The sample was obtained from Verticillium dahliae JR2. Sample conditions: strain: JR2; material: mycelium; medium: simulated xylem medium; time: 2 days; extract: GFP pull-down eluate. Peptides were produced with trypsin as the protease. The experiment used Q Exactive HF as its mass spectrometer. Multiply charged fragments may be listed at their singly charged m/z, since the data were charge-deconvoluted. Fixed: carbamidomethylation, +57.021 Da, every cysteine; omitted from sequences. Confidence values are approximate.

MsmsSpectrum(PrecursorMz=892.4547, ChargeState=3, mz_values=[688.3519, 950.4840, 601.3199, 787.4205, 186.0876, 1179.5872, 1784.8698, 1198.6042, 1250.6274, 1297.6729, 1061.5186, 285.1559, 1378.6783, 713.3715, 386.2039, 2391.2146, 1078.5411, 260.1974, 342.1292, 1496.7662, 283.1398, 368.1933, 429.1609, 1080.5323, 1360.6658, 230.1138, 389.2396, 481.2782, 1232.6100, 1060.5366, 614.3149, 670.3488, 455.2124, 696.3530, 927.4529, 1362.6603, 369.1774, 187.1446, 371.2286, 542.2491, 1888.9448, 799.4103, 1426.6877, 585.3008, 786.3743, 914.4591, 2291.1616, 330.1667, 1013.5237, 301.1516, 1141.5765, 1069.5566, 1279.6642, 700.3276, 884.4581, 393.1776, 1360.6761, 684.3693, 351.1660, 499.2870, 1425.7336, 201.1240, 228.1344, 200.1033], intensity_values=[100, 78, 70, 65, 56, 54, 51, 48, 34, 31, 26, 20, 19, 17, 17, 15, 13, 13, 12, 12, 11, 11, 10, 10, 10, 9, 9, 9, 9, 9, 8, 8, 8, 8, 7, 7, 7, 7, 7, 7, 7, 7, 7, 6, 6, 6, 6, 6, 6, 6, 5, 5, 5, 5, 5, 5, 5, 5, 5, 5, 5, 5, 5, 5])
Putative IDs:
- ANVTLDVNKNEVQATQYVSPDELK (0.99)
Mods: none
Calculated monoisotopic mass: 2674.3450 Da
Cleavages seen: 17 of 23
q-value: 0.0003
Protein match: isopentenyl-diphosphate Delta-isomerase (BJF96_g8533, A0A2J8DLL3)
Measured neutral mass: 2674.342 Da
Residues whose order the peaks leave open: A1-N2, V7-N10, P20-D21, L23-K24
Explained peaks: {"260.1974": "y2", "389.2396": "y3", "601.3199": "y5", "688.3519": "y6", "787.4205": "y7", "950.4840": "y8", "1078.5411": "y9", "1179.5872": "y10", "1250.6274": "y11", "1378.6783": "y12", "2391.2146": "y21", "186.0876": "b2", "285.1559": "b3", "386.2039": "b4", "499.2870": "b5", "614.3149": "b6", "1069.5566": "b10", "1198.6042": "b11", "1297.6729": "b12", "1425.7336": "b13", "1496.7662": "b14", "799.4103": "b15 2+", "1888.9448": "b17", "371.2286": "y3-H2O", "1060.5366": "y9-H2O", "1061.5186": "y9-NH3", "1232.6100": "y11-H2O", "1360.6761": "y12-H2O", "1080.5323": "y19-NH3 2+", "368.1933": "b4-H2O", "369.1774": "b4-NH3", "481.2782": "b5-H2O", "696.3530": "b7-NH3", "1279.6642": "b12-H2O", "200.1033": "internal QA", "201.1240": "internal VT", "228.1344": "internal VQ", "230.1138": "internal TQ", "283.1398": "internal QAT-H2O", "301.1516": "internal QAT", "330.1667": "internal TLD", "342.1292": "internal PDE", "393.1776": "internal TQY", "429.1609": "internal SPDE", "455.2124": "internal PDEL"}